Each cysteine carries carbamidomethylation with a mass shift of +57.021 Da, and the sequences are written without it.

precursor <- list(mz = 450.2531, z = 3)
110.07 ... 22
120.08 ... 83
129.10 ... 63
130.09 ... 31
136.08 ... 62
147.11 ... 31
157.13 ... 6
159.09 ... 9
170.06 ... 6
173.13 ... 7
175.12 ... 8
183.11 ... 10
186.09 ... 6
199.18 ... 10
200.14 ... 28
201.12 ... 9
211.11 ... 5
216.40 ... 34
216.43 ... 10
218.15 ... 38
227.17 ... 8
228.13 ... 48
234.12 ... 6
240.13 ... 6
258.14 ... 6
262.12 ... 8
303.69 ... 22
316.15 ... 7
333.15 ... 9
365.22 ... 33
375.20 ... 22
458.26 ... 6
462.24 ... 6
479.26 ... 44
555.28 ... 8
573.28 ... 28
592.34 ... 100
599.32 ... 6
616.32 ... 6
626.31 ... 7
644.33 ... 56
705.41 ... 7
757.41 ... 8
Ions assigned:
imm. F	120.08
y1-H2O	129.10
y1-NH3	130.09
y1	147.11
y3++	183.11
internal IL-CO	199.18
y2-H2O	200.14
y2-NH3	201.12
y2	218.15
internal IL	227.17
internal LN	228.13
internal NF-CO	234.12
y4++	240.13
b2	258.14
internal NF	262.12
internal SLD	316.15
internal NFA	333.15
y3	365.22
internal LNF	375.20
b4	458.26
y4-NH3	462.24
y4	479.26
b5-H2O	555.28
b5	573.28
y5	592.34
b6-H2O	626.31
b6	644.33
b7	757.41
Top hit: KESLDAILNFAK
Match probability: 0.99
Formula: C61H101N15O19
Calculated mass: 1347.7398 Da
Precursor error: -1.7 ppm
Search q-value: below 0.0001
Protein: Protein translocase subunit SecA (secA, Q8DSF0)
Residues: 651-662
Precursor neutral mass: 1347.737 Da
Residues the ladder does not order: K1-E2, S3-L4

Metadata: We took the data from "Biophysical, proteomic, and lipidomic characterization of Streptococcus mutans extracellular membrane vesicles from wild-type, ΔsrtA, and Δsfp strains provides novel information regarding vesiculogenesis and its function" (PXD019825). Sample: Streptococcus mutans serotype C. Recorded for this sample: material: cytoplasmic membrane; medium: Terleckyj defined medium; genotype: wild type. Enzymatic digestion was performed using trypsin. The spectra were recorded on Q Exactive HF.